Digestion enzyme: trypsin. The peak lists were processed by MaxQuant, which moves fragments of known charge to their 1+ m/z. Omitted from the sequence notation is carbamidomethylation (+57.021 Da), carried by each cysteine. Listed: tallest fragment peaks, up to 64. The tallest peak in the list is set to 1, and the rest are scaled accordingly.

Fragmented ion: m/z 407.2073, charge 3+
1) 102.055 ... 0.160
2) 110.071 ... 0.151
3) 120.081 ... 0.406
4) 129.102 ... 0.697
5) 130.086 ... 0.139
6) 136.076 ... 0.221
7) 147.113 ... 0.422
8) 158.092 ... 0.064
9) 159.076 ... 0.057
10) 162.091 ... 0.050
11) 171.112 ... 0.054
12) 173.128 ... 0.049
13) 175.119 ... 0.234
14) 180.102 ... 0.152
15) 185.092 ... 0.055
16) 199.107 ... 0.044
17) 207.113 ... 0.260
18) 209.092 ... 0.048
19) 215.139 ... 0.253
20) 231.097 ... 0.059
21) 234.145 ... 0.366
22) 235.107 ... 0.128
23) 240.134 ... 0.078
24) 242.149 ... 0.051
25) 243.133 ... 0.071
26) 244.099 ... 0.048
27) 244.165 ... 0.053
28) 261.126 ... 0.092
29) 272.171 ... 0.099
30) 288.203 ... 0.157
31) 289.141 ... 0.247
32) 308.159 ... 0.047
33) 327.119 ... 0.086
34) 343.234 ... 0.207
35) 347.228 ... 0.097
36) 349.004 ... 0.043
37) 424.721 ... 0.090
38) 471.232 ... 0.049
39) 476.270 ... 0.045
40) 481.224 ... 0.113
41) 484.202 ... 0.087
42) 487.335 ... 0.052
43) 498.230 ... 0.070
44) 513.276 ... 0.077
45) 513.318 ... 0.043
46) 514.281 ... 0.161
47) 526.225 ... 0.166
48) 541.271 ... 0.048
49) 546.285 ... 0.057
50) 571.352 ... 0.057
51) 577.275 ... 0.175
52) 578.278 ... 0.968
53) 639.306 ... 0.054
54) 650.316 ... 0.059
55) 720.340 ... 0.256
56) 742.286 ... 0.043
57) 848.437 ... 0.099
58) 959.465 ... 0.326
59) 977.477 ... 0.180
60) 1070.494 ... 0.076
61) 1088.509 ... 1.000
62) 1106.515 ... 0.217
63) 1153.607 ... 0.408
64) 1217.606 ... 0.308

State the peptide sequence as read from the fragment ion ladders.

Precursor: m/z 407.2073; charge: 3+; neutral mass: 1218.600 Da.

The y series goes from the C-terminus, and its starting value is water plus a proton (19.018):
y1 147.113: +128.095 = K
y2 234.145: +87.032 = S
y3 347.228: +113.083 = L/I
y4 476.270: +129.042 = E
y6 720.340: +244.070 = possibly D + E, or M(+15.99) + P (order not shown)
y7 848.437: +128.097 = K
y8 977.477: +129.040 = E
y9 1106.515: +129.038 = E
From: last y ion; to: whole peptide (MH+); difference: 113.09 = L/I

These singly charged ions give only part of the sequence: LEEK[244.070 Da]ELSK. Leu and Ile weigh the same, so both are written L.

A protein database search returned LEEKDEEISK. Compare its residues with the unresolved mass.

DE weighs 244.070, for the gap of 244.070.
Calculated mass 1218.598 Da; observed 1218.600 Da.

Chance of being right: 99%
Interpreted peaks:
102.055  immonium E
129.102  y1-H2O
130.086  y1-NH3
147.113  y1
215.139  a2
234.145  y2
243.133  b2
347.228  y3
424.721  y7++
476.270  y4
720.340  y6
848.437  y7
959.465  y8-H2O
977.477  y8
1088.509  y9-H2O
1106.515  y9